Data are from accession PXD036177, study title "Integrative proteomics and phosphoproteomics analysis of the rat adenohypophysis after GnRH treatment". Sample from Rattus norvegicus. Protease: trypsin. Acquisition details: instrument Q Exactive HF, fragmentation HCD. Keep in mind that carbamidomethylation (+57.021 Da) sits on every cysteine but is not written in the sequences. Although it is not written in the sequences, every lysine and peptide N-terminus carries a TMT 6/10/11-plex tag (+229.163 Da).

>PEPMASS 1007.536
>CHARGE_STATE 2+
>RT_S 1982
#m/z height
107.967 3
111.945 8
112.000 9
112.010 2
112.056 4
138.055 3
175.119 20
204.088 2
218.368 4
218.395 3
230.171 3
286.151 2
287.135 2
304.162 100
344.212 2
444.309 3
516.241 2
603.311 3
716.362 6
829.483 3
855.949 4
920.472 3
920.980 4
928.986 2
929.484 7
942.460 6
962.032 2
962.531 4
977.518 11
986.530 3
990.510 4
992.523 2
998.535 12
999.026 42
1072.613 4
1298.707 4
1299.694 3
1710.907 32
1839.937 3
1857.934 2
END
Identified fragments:
- y1, 175.119
- intact tag, 230.171
- y2-H2O, 286.151
- y2-NH3, 287.135
- y2, 304.162
- b1, 344.212
- y4, 516.241
- b3, 603.311
- y6, 716.362
- b5, 829.483
- b13 2+, 855.949
- b14 2+, 920.472
- b14 2+ 13C, 920.980
- y8, 942.460
- p-H2O 2+, 998.535
- p-NH3 2+, 999.026
- b7, 1072.613
- b9, 1298.707
- b13, 1710.907
- b14, 1839.937
Possible peptides:
- NCVLLSRPEISPDER, very high
Formula: C82[13C]4H145N24[15N]O28S
Calculated mass: 2013.0516 Da
Explained intensity: 76%
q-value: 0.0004
Residues whose order the peaks leave open: C2-V3, S6-R7, P8-E9, I10-S11, P12-D13